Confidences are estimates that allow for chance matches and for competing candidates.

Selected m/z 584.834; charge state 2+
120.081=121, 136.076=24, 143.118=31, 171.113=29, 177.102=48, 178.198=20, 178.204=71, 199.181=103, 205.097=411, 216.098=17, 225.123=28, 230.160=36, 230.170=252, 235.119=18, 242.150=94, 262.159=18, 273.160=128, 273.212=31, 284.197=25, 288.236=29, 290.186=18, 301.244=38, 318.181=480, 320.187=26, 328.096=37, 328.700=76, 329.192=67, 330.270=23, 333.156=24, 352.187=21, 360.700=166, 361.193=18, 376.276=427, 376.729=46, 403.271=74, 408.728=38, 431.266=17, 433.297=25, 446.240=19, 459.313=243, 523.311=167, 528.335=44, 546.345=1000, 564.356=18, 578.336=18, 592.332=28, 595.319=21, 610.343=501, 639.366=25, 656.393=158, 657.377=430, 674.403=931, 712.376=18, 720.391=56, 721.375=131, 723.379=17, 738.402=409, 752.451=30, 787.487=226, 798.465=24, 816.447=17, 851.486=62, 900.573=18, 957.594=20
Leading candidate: FGLIQSM(ox)K(tmt)
Certainty: 0.99
Modifications: oxidation on M7 and a TMT 6/10/11-plex tag on K8; Elemental formula: C50[13C]4H90N11[15N]O14S; Share of listed intensity explained: 75%; Backbone bonds with an ion: 6 of 7; Protein: IST1 homolog (Ist1, Q9CX00); Precursor neutral mass: 1167.653 Da; Order not shown by the fragments: F1-G2
Annotation:
120.081=121 "immonium F", 136.076=24 "none", 143.118=31 "none", 171.113=29 "none", 177.102=48 "a(2)", 178.198=20 "none", 178.204=71 "none", 199.181=103 "none", 205.097=411 "b(2)", 216.098=17 "none", 225.123=28 "none", 230.160=36 "none", 230.170=252 "cleaved tag", 235.119=18 "none", 242.150=94 "none", 262.159=18 "none", 273.160=128 "none", 273.212=31 "none", 284.197=25 "int(GLI)", 288.236=29 "none", 290.186=18 "a(3)", 301.244=38 "none", 318.181=480 "b(3)", 320.187=26 "none", 328.096=37 "none", 328.700=76 "none", 329.192=67 "none", 330.270=23 "none", 333.156=24 "none", 352.187=21 "none", 360.700=166 "y(4)-H2O²⁺", 361.193=18 "y(4)-NH3²⁺", 376.276=427 "y(1)", 376.729=46 "none", 403.271=74 "a(4)", 408.728=38 "none", 431.266=17 "b(4)", 433.297=25 "none", 446.240=19 "none", 459.313=243 "y(2)-CH4SO", 523.311=167 "y(2)", 528.335=44 "none", 546.345=1000 "y(3)-CH4SO", 564.356=18 "none", 578.336=18 "none", 592.332=28 "y(3)-H2O", 595.319=21 "none", 610.343=501 "y(3)", 639.366=25 "none", 656.393=158 "none", 657.377=430 "none", 674.403=931 "y(4)-CH4SO", 712.376=18 "none", 720.391=56 "y(4)-H2O", 721.375=131 "y(4)-NH3", 723.379=17 "none", 738.402=409 "y(4)", 752.451=30 "none", 787.487=226 "y(5)-CH4SO", 798.465=24 "none", 816.447=17 "none", 851.486=62 "y(5)", 900.573=18 "y(6)-CH4SO", 957.594=20 "y(7)-CH4SO"

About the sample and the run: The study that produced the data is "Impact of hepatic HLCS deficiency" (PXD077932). Sample from Mus musculus. Conditions of this sample: run type: fraction series; material: liver; genotype: Hlcs floxed; time: 24 h fasted; tmt mix: eGFP-injected control and iCre-injected Hlcs liver knockout; fraction: 5. Enzyme: trypsin. Peptides were fragmented with HCD and the spectra were recorded on Orbitrap Fusion Lumos.